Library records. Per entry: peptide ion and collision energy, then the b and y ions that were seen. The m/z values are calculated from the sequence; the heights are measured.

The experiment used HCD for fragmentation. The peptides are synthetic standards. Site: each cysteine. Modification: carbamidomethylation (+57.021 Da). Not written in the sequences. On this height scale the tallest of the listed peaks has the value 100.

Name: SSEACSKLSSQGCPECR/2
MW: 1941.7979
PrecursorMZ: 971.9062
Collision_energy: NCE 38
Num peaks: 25
175.0713 10 b_2
175.1190 12 y_1
304.1139 24 b_3
335.1496 32 y_2
375.1510 28 b_4
464.1922 2 y_3
535.1817 7 b_5
561.2449 43 y_4
622.2137 2 b_6
661.3030 4 y_11²⁺
704.8190 2 y_12²⁺
721.2756 9 y_5
750.3087 4 b_7
778.2971 34 y_6
784.8344 2 y_13²⁺
820.3529 4 y_14²⁺
863.3928 14 b_8
906.3557 14 y_7
950.4247 2 b_9
993.3877 37 y_8
1080.4197 100 y_9
1193.5038 62 y_10
1321.5988 15 y_11
1408.6307 17 y_12
1568.6614 6 y_13

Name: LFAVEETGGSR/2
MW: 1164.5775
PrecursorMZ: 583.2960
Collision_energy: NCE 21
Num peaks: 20
175.1190 2 y_1
261.1598 81 b_2
319.1725 5 y_3
332.1969 60 b_3
368.1670 1 y_7²⁺
376.1939 16 y_4
417.7012 2 y_8²⁺
431.2653 29 b_4
453.2198 15 y_9²⁺
477.2416 18 y_5
526.7540 18 y_10²⁺
560.3079 12 b_5
606.2842 30 y_6
689.3505 6 b_6
735.3268 87 y_7
790.3981 5 b_7
834.3952 45 y_8
847.4196 2 b_8
905.4323 100 y_9
1052.5007 6 y_10

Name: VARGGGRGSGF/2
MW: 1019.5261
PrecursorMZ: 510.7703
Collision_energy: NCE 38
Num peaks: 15
166.0863 44 y_1
171.1128 27 b_2
223.1077 40 y_2
310.1397 3 y_3
327.2139 18 b_3
327.6934 36 b_7²⁺
356.2041 8 b_8²⁺
399.7201 5 b_9²⁺
425.7176 15 y_9²⁺
428.2308 20 b_10²⁺
461.2361 14 y_10²⁺
498.2783 6 b_6
580.2838 6 y_6
654.3794 5 b_7
694.3267 100 y_8

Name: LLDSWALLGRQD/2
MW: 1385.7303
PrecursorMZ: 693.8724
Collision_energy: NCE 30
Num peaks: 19
134.0448 3 y_1
227.1754 32 b_2
262.1034 5 y_2
342.2024 22 b_3
418.2045 10 y_3
429.2344 8 b_4
475.2259 82 y_4
588.3100 53 y_5
615.3137 3 b_5
637.3304 2 y_11²⁺
686.3508 18 b_6
701.3940 66 y_6
772.4312 100 y_7
799.4349 5 b_7
958.5105 31 y_8
1045.5425 30 y_9
1125.6415 5 b_10
1160.5695 68 y_10
1273.6536 8 y_11

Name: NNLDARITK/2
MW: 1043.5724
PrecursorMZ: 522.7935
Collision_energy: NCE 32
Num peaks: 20
147.1128 25 y_1
229.0931 88 b_2
248.1605 16 y_2
294.6950 7 y_5²⁺
342.1772 16 b_3
342.6748 2 b_6²⁺
352.2085 3 y_6²⁺
361.2445 4 y_3
408.7505 13 y_7²⁺
449.7407 1 b_8²⁺
457.2041 2 b_4
465.7720 26 y_8²⁺
517.3456 7 y_4
588.3828 64 y_5
684.3423 8 b_6
703.4097 100 y_6
797.4265 5 b_7
816.4938 61 y_7
898.4741 10 b_8
930.5367 8 y_8

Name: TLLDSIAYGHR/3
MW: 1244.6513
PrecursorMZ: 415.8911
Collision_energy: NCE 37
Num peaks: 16
156.5926 2 y_2²⁺
175.1190 50 y_1
185.1033 2 y_3²⁺
215.1390 28 b_2
266.6350 4 y_4²⁺
302.1535 3 y_5²⁺
312.1779 10 y_2
328.2231 2 b_3
369.1993 44 y_3
443.2500 1 b_4
530.2820 2 b_5
532.2626 61 y_4
603.2997 100 y_5
716.3839 13 y_6
803.4158 28 y_7
918.4428 21 y_8

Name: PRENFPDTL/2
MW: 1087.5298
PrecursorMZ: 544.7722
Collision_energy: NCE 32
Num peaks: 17
132.1019 21 y_1
233.1496 29 y_2
249.1270 2 b_4²⁺
254.1611 6 b_2
322.6612 7 b_5²⁺
348.1765 1 y_3
371.1876 7 b_6²⁺
383.2037 3 b_3
428.7010 13 b_7²⁺
445.2293 15 y_4
479.2249 6 b_8²⁺
497.2467 23 b_4
592.2977 2 y_5
644.3151 100 b_5
741.3679 2 b_6
856.3948 81 b_7
957.4424 14 b_8

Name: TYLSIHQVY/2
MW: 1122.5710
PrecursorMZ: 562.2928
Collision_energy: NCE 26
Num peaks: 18
182.0812 32 y_1
265.1183 77 b_2
281.1496 4 y_2
378.2024 9 b_3
409.2082 3 y_3
422.2216 13 b_7²⁺
430.2372 4 y_7²⁺
465.2344 3 b_4
471.7558 4 b_8²⁺
511.7689 3 y_8²⁺
546.2671 16 y_4
659.3511 7 y_5
715.3774 3 b_6
746.3832 41 y_6
843.4359 17 b_7
859.4672 100 y_7
942.5043 21 b_8
1022.5306 5 y_8

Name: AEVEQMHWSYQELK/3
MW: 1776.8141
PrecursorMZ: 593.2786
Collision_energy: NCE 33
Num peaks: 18
147.1128 30 y_1
201.0870 100 b_2
260.1969 33 y_2
300.1554 6 b_3
389.2395 8 y_3
517.2980 7 y_4
545.7695 18 y_8²⁺
611.2897 9 y_9²⁺
675.3190 9 y_10²⁺
680.3614 9 y_5
739.8403 27 y_11²⁺
767.3934 27 y_6
789.3745 53 y_12²⁺
853.8958 6 y_13²⁺
953.4727 29 y_7
1090.5316 15 y_8
1221.5721 6 y_9
1349.6307 1 y_10

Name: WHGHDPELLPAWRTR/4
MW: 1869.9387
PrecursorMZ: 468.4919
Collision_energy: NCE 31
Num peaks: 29
175.1190 5 y_1
259.6166 5 b_4²⁺
262.8172 2 y_6³⁺
276.1666 1 y_2
317.1300 14 b_5²⁺
324.1455 15 b_2
365.6564 3 b_6²⁺
381.1670 3 b_3
393.7221 56 y_6²⁺
413.5717 47 y_10³⁺
430.1777 6 b_7²⁺
450.2641 28 y_7²⁺
486.7198 3 b_8²⁺
497.6003 4 y_12³⁺
506.8062 63 y_8²⁺
516.6074 12 y_13³⁺
518.2259 5 b_4
562.2938 34 y_14³⁺
571.3275 39 y_9²⁺
618.3470 6 y_4
619.8538 100 y_10²⁺
633.2528 13 b_5
677.3673 9 y_11²⁺
689.3842 2 y_5
745.8968 4 y_12²⁺
774.4075 5 y_13²⁺
786.4370 12 y_6
859.3482 2 b_7
972.4323 2 b_8

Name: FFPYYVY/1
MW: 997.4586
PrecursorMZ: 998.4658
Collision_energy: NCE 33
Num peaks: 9
182.0812 7 y_1
281.1496 17 y_2
295.1441 100 b_2
392.1969 44 b_3
444.2129 11 y_3
555.2602 28 b_4
704.3290 61 y_5
718.3235 30 b_5
817.3920 11 b_6

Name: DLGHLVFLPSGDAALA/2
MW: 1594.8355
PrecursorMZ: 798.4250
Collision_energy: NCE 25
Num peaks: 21
203.1390 27 y_2
274.1761 4 y_3
496.7818 2 b_9²⁺
536.2827 5 b_5
540.2979 2 b_10²⁺
626.3220 45 b_12²⁺
635.3511 20 b_6
661.8406 99 b_13²⁺
697.3591 100 b_14²⁺
701.3464 34 y_8
753.9012 20 b_15²⁺
782.4196 24 b_7
814.4305 7 y_9
895.5036 86 b_8
961.4989 3 y_10
992.5564 2 b_9
1079.5884 3 b_10
1136.6099 2 b_11
1251.6368 5 b_12
1322.6740 10 b_13
1393.7111 30 b_14

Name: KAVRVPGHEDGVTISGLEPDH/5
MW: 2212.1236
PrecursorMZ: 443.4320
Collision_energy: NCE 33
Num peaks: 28
156.0768 100 y_1
184.5819 8 y_3²⁺
200.1394 2 b_2
271.1037 26 y_2
305.6452 3 y_5²⁺
363.8648 2 b_10³⁺
368.1565 62 y_3
382.8720 10 b_11³⁺
415.8948 4 b_12³⁺
423.2589 6 b_8²⁺
449.5774 11 b_13³⁺
455.3089 2 b_4
487.7802 9 b_9²⁺
497.1991 10 y_4
516.2827 1 b_15³⁺
521.5742 3 y_15³⁺
545.2936 11 b_10²⁺
554.3773 4 b_5
573.8044 48 b_11²⁺
623.3386 35 b_12²⁺
667.3046 6 y_6
673.8624 21 b_13²⁺
708.4515 1 b_7
730.4044 2 b_14²⁺
754.3366 3 y_7
781.8577 3 y_15²⁺
802.4312 2 b_16²⁺
845.5104 2 b_8

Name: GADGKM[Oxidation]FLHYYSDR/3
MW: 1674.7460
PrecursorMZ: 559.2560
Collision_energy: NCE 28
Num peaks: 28
129.0659 31 b_2
175.1190 34 y_1
244.0928 10 b_3
301.1143 3 b_4
352.1559 3 y_5²⁺
362.1602 2 b_7²⁺
377.1779 12 y_3
420.6854 44 y_6²⁺
429.2092 4 b_5
477.2274 5 y_7²⁺
487.2317 47 b_9²⁺
540.2413 95 y_4
550.7616 10 y_8²⁺
568.7633 15 b_10²⁺
576.2446 5 b_6
624.2793 30 y_9²⁺
650.2950 4 b_11²⁺
688.3268 11 y_10²⁺
703.3046 100 y_5
716.8375 38 y_11²⁺
723.3130 15 b_7
751.3245 18 b_13²⁺
774.3510 52 y_12²⁺
836.3971 25 b_8
840.3635 33 y_6
953.4476 4 y_7
973.4560 2 b_9
1100.5160 4 y_8